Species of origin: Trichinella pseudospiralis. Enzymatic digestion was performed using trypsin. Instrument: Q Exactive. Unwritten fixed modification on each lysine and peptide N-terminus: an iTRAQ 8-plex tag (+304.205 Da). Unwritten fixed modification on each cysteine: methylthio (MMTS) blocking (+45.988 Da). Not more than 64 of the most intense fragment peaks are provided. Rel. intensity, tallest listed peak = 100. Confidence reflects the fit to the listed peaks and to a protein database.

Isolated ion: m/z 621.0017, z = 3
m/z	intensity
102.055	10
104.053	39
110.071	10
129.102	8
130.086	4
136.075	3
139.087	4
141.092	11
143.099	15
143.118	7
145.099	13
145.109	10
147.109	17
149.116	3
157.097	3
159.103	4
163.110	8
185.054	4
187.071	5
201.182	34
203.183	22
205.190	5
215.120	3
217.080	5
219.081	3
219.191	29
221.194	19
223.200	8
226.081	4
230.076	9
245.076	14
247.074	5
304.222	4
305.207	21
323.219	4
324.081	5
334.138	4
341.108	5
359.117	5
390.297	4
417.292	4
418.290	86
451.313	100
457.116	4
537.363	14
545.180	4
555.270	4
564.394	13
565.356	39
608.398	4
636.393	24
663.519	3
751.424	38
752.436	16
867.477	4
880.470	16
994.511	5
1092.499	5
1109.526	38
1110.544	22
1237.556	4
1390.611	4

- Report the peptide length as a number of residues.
  11 residues.

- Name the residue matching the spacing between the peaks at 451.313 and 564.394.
  It works out to 113.081, which fits leucine or isoleucine (L/I) (residue mass 113.084).

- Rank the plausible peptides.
  LFADENDMGLK
Estimated probability: 99%

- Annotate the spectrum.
  102.055 = E immonium, 104.053 = M immonium, 187.071 = int. AD, 217.080 = int. DE-CO, 230.076 = int. ND, 245.076 = int. DE, 305.207 = tag ion, 359.117 = int. DEN, 390.297 = a_1, 418.290 = b_1, 451.313 = y_1, 537.363 = a_2, 564.394 = y_2, 565.356 = b_2, 608.398 = a_3, 636.393 = b_3, 751.424 = b_4, 867.477 = y_5, 880.470 = b_5, 994.511 = b_6, 1092.499 = b_7-NH3, 1109.526 = b_7

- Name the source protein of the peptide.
  Calreticulin (CALR, A0A0V0Y9M3), residues 102 to 112.

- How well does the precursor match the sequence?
  The mass error is -4.3 ppm, as the calculated m/z is 621.0044.

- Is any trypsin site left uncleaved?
  Missed cleavages: none.